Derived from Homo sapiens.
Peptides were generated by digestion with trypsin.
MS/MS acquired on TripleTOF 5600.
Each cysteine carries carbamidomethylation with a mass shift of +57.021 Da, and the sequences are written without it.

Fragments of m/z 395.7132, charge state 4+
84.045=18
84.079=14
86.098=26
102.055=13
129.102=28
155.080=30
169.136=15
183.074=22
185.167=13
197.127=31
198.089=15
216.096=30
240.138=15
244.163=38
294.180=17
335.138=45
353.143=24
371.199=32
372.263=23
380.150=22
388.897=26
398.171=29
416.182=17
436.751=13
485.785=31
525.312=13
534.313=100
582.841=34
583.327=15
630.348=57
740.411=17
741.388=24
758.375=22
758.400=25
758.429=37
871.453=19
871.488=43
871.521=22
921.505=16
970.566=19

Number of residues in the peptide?
The peptide has 14 residues.

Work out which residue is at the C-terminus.
Residue: lysine (K).

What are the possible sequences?
EATNPPVIQEEKPK, 99%

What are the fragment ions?
m/z 84.045: immonium E-H2O
m/z 86.098: immonium L/I
m/z 102.055: a1
m/z 129.102: y1-H2O
m/z 183.074: b2-H2O
m/z 244.163: y2
m/z 371.199: y6-NH3²⁺
m/z 372.263: y3
m/z 388.897: y10³⁺
m/z 398.171: b4-H2O
m/z 416.182: b4
m/z 485.785: y8²⁺
m/z 525.312: y9-H2O²⁺
m/z 534.313: y9²⁺
m/z 582.841: y10²⁺
m/z 630.348: y5
m/z 740.411: y6-H2O
m/z 741.388: y6-NH3
m/z 758.400: y6
m/z 871.488: y7
m/z 970.566: y8

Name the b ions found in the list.
b4.

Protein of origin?
Protein disulfide-isomerase A3 (PDIA3, P30101), residues 483 to 496.

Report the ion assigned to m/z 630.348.
The identity of the m/z 630.348 peak is y5: the last 5 residues (EEKPK), charge 1+.